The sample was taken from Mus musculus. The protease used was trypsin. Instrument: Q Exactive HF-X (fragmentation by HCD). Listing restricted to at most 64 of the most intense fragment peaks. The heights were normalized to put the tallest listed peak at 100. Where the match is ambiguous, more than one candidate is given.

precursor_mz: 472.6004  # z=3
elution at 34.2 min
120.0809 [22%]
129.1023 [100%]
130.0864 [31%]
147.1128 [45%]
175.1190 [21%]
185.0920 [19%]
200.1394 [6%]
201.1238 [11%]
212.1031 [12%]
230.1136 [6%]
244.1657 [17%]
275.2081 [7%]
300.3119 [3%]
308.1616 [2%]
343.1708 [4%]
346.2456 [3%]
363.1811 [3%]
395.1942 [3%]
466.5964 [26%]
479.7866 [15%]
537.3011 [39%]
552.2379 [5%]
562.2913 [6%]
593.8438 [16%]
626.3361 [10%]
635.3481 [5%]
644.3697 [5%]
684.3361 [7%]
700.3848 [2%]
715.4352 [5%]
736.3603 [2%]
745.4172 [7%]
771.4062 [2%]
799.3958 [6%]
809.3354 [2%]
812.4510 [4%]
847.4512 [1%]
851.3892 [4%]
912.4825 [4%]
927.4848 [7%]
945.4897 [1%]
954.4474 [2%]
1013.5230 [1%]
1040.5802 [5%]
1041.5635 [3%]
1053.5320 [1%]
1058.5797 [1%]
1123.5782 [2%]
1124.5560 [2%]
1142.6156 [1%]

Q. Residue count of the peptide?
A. A total of 12 residues.

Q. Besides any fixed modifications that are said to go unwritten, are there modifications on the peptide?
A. None to report.

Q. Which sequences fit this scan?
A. QTLDELRDVAKK - 0.99

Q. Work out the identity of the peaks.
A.
ion	m/z
y1-H2O	129.1023
y1-NH3	130.0864
y1	147.1128
int(AK)	200.1394
b2-H2O	212.1031
b2	230.1136
y2	275.2081
y3	346.2456
p-H2O+++	466.5964
y8++	479.7866
y9++	537.3011
b10-H2O++	562.2913
y10++	593.8438
b11-H2O++	626.3361
b11++	635.3481
y11++	644.3697
b8-NH3	954.4474
b9-NH3	1053.5320
b10-H2O	1123.5782
b10-NH3	1124.5560

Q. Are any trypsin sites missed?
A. Cleavage was missed after R7 and K11, for a total of 2.

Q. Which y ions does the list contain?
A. y1, y2, y3, y8, y9, y10 and y11.

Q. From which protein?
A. S1 RNA-binding domain-containing protein 1 (Srbd1, Q497V5), residues 261 to 272.